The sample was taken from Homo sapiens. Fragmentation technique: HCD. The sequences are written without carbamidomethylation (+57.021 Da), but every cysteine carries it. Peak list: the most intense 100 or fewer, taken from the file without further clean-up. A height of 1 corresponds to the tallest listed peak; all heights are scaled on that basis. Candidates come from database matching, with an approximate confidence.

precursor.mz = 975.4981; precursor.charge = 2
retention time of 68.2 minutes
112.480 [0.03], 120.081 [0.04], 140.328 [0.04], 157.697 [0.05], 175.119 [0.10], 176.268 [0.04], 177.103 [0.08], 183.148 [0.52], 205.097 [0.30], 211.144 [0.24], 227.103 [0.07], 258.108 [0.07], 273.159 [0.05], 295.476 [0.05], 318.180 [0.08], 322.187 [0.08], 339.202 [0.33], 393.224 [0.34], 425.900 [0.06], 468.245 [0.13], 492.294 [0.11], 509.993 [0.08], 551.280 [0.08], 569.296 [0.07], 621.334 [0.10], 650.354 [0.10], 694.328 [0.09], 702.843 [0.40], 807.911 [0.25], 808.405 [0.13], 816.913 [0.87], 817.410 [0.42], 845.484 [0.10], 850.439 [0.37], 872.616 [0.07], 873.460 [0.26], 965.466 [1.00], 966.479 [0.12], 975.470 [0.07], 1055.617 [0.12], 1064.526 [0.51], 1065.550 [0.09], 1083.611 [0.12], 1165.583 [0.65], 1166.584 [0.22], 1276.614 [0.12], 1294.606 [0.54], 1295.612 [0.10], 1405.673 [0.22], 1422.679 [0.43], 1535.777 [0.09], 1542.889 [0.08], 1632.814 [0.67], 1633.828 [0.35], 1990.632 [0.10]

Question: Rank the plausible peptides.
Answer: GFIPIQETVDTQEVAFR
Probability correct: 99%

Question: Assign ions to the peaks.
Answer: 175.119 y1, 322.187 y2, 393.224 y3, 492.294 y4, 621.334 y5, 850.439 y7, 965.466 y8, 1064.526 y9, 1165.583 y10, 1294.606 y11, 1422.679 y12, 1535.777 y13, 1632.814 y14, 816.913 y14++, 873.460 y15++, 205.097 b2, 318.180 b3, 1276.614 y11-H2O, 1405.673 y12-NH3, 702.843 y12-H2O++, 807.911 y14-H2O++, 177.103 a2, 183.148 int(IP-CO), 211.144 int(IP), 258.108 int(QE), 339.202 int(PIQ), 468.245 int(PIQE), 120.081 imm F, 817.410 y14++ 13C, 1166.584 y10 13C, 1295.612 y11 13C, 1633.828 y14 13C

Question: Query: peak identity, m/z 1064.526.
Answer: For m/z 1064.526, the assignment is y9: the last 9 residues (VDTQEVAFR), charge 1+.

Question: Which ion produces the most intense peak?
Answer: m/z 965.466 is y8: the last 8 residues (DTQEVAFR), charge 1+.

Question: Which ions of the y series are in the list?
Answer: y1, y2, y3, y4, y5, y7, y8, y9, y10, y11, y12, y13, y14 and y15.

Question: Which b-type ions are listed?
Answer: b2 and b3.